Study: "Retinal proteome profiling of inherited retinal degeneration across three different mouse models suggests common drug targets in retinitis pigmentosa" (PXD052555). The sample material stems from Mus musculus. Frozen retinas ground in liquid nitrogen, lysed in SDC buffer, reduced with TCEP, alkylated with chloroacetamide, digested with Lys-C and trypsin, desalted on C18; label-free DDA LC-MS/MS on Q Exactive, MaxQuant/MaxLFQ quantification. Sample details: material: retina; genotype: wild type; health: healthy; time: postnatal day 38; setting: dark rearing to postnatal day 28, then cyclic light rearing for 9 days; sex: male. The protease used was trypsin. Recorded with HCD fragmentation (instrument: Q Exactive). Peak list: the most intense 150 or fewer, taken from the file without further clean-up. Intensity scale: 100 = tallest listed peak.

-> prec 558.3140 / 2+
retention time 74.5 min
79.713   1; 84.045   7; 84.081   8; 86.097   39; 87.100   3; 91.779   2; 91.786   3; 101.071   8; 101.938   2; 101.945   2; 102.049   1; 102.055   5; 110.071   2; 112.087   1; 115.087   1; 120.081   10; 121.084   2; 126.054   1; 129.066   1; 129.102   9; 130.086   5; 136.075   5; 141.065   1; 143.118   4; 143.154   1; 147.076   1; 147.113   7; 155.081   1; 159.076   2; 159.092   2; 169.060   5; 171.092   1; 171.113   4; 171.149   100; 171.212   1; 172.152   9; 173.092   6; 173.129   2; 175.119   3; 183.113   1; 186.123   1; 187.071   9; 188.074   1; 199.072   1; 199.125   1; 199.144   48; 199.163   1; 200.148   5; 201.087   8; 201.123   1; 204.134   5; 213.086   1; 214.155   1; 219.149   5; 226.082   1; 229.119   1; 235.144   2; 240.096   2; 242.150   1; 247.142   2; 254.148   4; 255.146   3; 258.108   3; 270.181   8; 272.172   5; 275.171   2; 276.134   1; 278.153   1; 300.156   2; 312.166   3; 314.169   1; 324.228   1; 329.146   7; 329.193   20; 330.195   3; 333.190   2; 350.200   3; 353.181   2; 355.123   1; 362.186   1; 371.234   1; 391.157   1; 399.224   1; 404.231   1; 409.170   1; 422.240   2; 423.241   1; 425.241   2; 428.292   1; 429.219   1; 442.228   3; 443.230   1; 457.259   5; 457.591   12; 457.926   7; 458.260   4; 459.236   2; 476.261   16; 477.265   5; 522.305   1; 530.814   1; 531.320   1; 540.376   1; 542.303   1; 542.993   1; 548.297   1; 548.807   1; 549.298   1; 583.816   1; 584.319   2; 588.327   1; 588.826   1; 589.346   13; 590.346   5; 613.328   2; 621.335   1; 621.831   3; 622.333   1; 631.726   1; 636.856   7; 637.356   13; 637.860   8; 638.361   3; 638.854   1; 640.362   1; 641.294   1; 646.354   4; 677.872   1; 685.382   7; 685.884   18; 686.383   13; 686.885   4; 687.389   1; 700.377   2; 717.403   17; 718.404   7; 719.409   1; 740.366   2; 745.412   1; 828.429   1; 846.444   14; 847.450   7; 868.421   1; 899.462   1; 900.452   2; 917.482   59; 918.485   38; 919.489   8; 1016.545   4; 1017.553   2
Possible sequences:
  VVAEQLFGPR (prob. 99%)
Chemical formula: C51H82N14O14
Mass error: -0.0 ppm
Share of listed intensity explained: 66%
Bonds covered: 9 of 9
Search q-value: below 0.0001
Protein: Retinaldehyde-binding protein 1 (Rlbp1, Q9Z275)
Residues: 300-309
Observed mass: 1114.613 Da
Order not fixed by the main ion series: none
Assignments: 175.119 y1, 272.172 y2, 329.193 y3, 476.261 y4, 589.346 y5, 717.403 y6, 846.444 y7, 917.482 y8, 1016.545 y9, 199.144 b2, 270.181 b3, 399.224 b4, 640.362 b6, 255.146 y2-NH3, 312.166 y3-NH3, 459.236 y4-NH3, 700.377 y6-NH3, 828.429 y7-H2O, 900.452 y8-NH3, 171.149 a2, 143.118 VA-CO internal, 155.081 GP internal, 171.113 VA internal, 173.092 AE-CO internal, 201.087 AE internal, 214.155 QL-CO internal, 240.096 EQ-H2O internal, 242.150 QL internal, 258.108 EQ internal, 300.156 VAE internal, 329.146 AEQ internal, 442.228 AEQL internal, 84.045 imm. E-H2O, 86.097 imm. L/I, 101.071 imm. Q, 102.055 imm. E, 112.087 imm. R-NH3, 120.081 imm. F, 87.100 imm. L/I isotope, 121.084 imm. F isotope, 172.152 a2 isotope, 200.148 b2 isotope, 330.195 y3 isotope, 443.230 AEQL internal isotope, 477.265 y4 isotope, 590.346 y5 isotope, 718.404 y6 isotope, 719.409 y6 2nd isotope, 847.450 y7 isotope, 918.485 y8 isotope, 919.489 y8 2nd isotope, 1017.553 y9 isotope